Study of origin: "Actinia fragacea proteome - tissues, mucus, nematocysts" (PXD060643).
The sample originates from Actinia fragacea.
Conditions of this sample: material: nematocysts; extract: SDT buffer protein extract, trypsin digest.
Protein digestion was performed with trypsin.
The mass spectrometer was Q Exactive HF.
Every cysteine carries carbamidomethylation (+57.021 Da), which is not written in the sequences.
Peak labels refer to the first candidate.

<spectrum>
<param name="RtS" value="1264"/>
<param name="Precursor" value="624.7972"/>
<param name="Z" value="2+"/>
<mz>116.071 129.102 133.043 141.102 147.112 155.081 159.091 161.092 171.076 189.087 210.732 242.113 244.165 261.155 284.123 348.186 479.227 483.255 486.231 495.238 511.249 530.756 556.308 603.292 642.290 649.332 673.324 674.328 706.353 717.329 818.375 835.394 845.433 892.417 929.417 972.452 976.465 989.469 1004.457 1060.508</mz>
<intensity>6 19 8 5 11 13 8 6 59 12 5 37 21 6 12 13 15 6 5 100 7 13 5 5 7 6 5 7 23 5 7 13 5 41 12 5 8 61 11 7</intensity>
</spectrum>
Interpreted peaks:
147.11 → y1 +K
261.16 → y2 +N
348.19 → y3 +S
479.23 → y4 +M
649.33 → y6 +GI
706.35 → y7 +G
835.39 → y8 +E
892.42 → y9 +G
989.47 → y10 +P
495.24 → y10^2+
1060.51 → y11 +A
530.76 → y11^2+
189.09 → b2 +ST
129.10 → y1-H2O
818.38 → y8-NH3
972.45 → y10-NH3
486.23 → y10-H2O^2+
171.08 → b2-H2O
242.11 → b3-H2O
161.09 → a2
155.08 → int(PG)
284.12 → int(PGE)
511.25 → int(PGEGGI)
Possible sequences:
  STAPGEGGIMSNK [very strong, 99%]
PTMs: none | Calculated mass: 1247.5816 Da | Share of listed intensity explained: 79% | Bonds covered: 10 of 12 | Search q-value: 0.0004 | From protein: Translocon-associated protein subunit beta (LOC116306644, A0A6P8IZF9) | Protein positions: 128-140 | Observed mass: 1247.580 Da | Peptide ends: one end was not made by the enzyme